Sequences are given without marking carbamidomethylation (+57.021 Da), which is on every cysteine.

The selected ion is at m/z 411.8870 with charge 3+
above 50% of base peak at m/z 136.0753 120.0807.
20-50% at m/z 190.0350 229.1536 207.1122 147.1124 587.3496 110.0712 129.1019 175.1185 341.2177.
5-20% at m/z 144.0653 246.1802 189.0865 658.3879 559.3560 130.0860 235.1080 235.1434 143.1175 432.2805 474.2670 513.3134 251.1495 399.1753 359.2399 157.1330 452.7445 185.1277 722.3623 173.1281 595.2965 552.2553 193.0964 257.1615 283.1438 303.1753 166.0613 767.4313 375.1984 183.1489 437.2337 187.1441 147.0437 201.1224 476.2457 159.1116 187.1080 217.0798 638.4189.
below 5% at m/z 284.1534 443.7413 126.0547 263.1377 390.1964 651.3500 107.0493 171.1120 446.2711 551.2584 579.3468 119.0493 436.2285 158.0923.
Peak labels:
m/z 110.0712: immonium H
m/z 120.0807: immonium F
m/z 129.1019: y1-18
m/z 130.0860: y1-17
m/z 147.1124: y1
m/z 173.1281: y3^2
m/z 189.0865: a2
m/z 217.0798: b2
m/z 229.1536: y2-17
m/z 246.1802: y2
m/z 432.2805: y4
m/z 443.7413: y8-18^2
m/z 452.7445: y8^2
m/z 579.3468: y5
m/z 767.4313: y7
Rank 1: DTIHSTFSVVK (firm)
Modifications: none | Elemental formula: C55H88N14O18 | Calculated mass: 1232.6401 Da | Bond coverage: 8 of 10 | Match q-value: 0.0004 | Residues the ladder does not order: D1-T2, S5-T6

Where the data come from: Species sampled: Arabidopsis thaliana. The protein sample was treated with trypsin for digestion. Instrument: LTQ (fragmentation by HCD).